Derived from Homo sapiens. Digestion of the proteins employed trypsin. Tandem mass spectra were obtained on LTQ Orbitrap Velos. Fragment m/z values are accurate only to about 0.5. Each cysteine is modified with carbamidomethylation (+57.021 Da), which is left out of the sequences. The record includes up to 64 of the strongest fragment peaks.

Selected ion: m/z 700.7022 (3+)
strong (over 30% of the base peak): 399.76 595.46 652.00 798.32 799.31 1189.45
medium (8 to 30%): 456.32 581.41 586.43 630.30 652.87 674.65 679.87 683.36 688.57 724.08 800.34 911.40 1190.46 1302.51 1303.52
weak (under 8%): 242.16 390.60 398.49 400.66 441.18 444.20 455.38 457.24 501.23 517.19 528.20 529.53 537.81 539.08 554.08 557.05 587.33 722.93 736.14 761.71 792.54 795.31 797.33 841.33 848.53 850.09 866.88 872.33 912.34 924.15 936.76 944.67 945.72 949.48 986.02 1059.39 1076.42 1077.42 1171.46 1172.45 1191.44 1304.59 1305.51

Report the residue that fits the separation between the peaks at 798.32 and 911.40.
The residue matching the gap of 113.08 is leucine or isoleucine (L/I), residue mass 113.08.

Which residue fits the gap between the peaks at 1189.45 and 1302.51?
The spacing comes out at 113.06. That corresponds to leucine or isoleucine (L/I), residue mass 113.08.

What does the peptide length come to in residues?
It contains 18 residues.

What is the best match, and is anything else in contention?
LDYFLLSHSLLPALCDSK[+8.0142]
P(correct): 99%
Lower-ranked matches: none close

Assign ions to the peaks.
mz,ion
798.32,y7+
652.00,b11++
399.76,y7++
799.31,y7+ 13C
595.46,b10++
1189.45,b10+
1190.46,b10+ 13C
1302.51,b11+
1303.52,b11+ 13C
456.32,y8++
586.43,b10-H2O++
911.40,y8+
683.36,y6-H2O+
630.30,y5+
792.54,b14++
912.34,y8+ 13C
517.19,y4+
736.14,b13++
872.33,b15++
1076.42,b9+
539.08,b4+
242.16,y2+

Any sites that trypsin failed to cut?
Zero missed sites.

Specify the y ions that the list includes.
y2, y4, y5, y7 and y8.

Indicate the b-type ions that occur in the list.
b4, b9, b10, b11, b13, b14 and b15.

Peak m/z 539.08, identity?
It is b4+ at m/z 539.08: the first 4 residues (LDYF), charge 1+.